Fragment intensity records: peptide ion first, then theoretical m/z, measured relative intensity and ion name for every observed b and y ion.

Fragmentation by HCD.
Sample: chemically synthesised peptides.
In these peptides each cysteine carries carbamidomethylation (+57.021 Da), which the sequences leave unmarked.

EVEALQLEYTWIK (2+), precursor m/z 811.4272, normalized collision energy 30
952.514,"100" [y7]; 1080.572,"91" [y8]; 839.430,"67" [y6]; 229.118,"64" [b2]; 1193.656,"63" [y9]
429.198,"52" [b4]; 358.161,"51" [b3]; 710.387,"51" [y5]; 547.324,"47" [y4]; 446.276,"40" [y3]
1264.694,"36" [y10]; 147.113,"31" [y1]; 1393.736,"31" [y11]; 260.197,"27" [y2]; 542.282,"19" [b5]
783.425,"9" [b7]; 670.341,"7" [b6]

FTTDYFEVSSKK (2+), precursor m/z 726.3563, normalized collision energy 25
1203.589,"100" [y10]; 602.298,"96" [y10^2]; 652.822,"63" [y11^2]; 249.123,"62" [b2]; 824.451,"61" [y7]
987.515,"49" [y8]; 1102.542,"41" [y9]; 449.272,"34" [y4]; 677.383,"28" [y6]; 465.198,"25" [b4]
548.340,"19" [y5]; 628.261,"13" [b5]; 147.113,"12" [y1]; 362.240,"11" [y3]; 1304.637,"11" [y11]
494.261,"7" [y8^2]; 275.208,"6" [y2]; 551.774,"6" [y9^2]; 904.372,"6" [b7]; 1003.441,"5" [b8]
775.330,"4" [b6]; 350.171,"2" [b3]; 1090.473,"2" [b9]

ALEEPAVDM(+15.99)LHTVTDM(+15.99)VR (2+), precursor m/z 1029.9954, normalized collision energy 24
808.892,"100" [y14^2]; 837.413,"24" [y7]; 175.119,"23" [y1]; 937.935,"21" [y16^2]; 1638.768,"21" [b15]
974.472,"19" [y8]; 185.128,"17" [b2]; 710.372,"17" [b7]; 637.297,"16" [y5]; 1349.619,"15" [y11]
1519.724,"15" [y13]; 421.223,"14" [y3]; 873.413,"14" [y15^2]; 1234.592,"14" [y10]; 825.399,"13" [b8]
1422.693,"13" [b13]; 1616.777,"13" [y14]; 443.214,"12" [b4]; 994.477,"12" [y17^2]; 1222.577,"12" [b11]
736.366,"11" [y6]; 1087.556,"10" [y9]

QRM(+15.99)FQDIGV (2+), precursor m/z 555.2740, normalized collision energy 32
822.356,"100" [b6]; 175.108,"29" [y2]; 411.682,"29" [b6^2]; 935.440,"16" [b7]; 707.329,"15" [b5]
118.086,"11" [y1]; 579.271,"11" [b4]; 992.462,"9" [b8]; 354.168,"5" [b5^2]; 285.167,"3" [b2]
288.192,"3" [y3]; 290.139,"3" [b4^2]; 432.202,"3" [b3]; 496.735,"3" [b8^2]

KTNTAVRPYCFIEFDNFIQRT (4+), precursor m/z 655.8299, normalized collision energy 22
790.898,"100" [b13^2]; 404.225,"81" [y3]; 517.309,"81" [y4]; 978.967,"71" [b16^2]; 669.835,"52" [b11^2]
726.377,"52" [b12^2]; 921.946,"48" [b15^2]; 1052.501,"24" [b17^2]; 120.066,"19" [y1]; 596.301,"19" [b10^2]
664.378,"19" [y5]; 702.003,"19" [b17^3]; 702.347,"19" [y16^3]; 778.421,"19" [y6]; 864.432,"19" [b14^2]
259.158,"14" [y4^2]; 276.167,"14" [y2]; 641.825,"14" [y10^2]; 834.418,"14" [b20^3]; 332.692,"10" [y5^2]
893.448,"10" [y7]; 389.714,"5" [y6^2]; 527.601,"5" [b13^3]; 585.283,"5" [y9^2]